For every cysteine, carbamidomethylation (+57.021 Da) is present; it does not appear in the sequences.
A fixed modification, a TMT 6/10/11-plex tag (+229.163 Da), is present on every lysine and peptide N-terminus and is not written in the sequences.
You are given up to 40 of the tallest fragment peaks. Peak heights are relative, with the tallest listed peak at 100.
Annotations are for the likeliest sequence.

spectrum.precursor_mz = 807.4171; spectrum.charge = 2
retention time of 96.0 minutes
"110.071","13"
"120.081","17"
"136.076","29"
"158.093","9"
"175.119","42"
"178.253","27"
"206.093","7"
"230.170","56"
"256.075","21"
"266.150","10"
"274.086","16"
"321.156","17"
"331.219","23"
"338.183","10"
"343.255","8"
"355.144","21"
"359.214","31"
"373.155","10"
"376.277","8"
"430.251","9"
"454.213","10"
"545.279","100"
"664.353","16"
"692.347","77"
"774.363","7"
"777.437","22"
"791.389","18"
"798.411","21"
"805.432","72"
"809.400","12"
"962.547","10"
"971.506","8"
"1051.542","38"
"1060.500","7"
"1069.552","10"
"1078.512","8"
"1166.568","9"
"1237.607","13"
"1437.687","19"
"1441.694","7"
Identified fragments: 120.081 is Imm-F | 136.076 is Imm-Y | 158.093 is y1-NH3 | 175.119 is y1 | 230.170 is cleaved tag | 274.086 is int. P(+15.99)C | 321.156 is y2-NH3 | 331.219 is a1 | 338.183 is y2 | 359.214 is b1 | 373.155 is int. P(+15.99)CV | 430.251 is b2 | 545.279 is b3 | 664.353 is a4 | 692.347 is b4 | 777.437 is a5 | 798.411 is precursor-H2O++ | 805.432 is b5 | 809.400 is y6 | 1060.500 is b7-H2O | 1069.552 is y8 | 1078.512 is b7 | 1166.568 is y9-H2O | 1237.607 is y10-H2O
Leading candidate: EADFIP(+15.99)CVVYR 0.90
Modified residues: oxidation on P6
Theoretical neutral mass: 1612.8122 Da
Mass error: +4.6 ppm
Explained intensity: 73%
Backbone bonds with an ion: 8 of 10
From protein: Single-stranded DNA-binding protein (Dhaf_4935, B8G0J3)
Position in protein: 45-55

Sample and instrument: The biological material was derived from Desulfitobacterium hafniense DCB-2. Sample conditions: strain: DCB-2; material: cells; extract: OFF-Gel peptide fraction; fraction: 01. The protease here was trypsin. The measurements used Orbitrap Fusion Lumos as the mass spectrometer and HCD for fragmentation.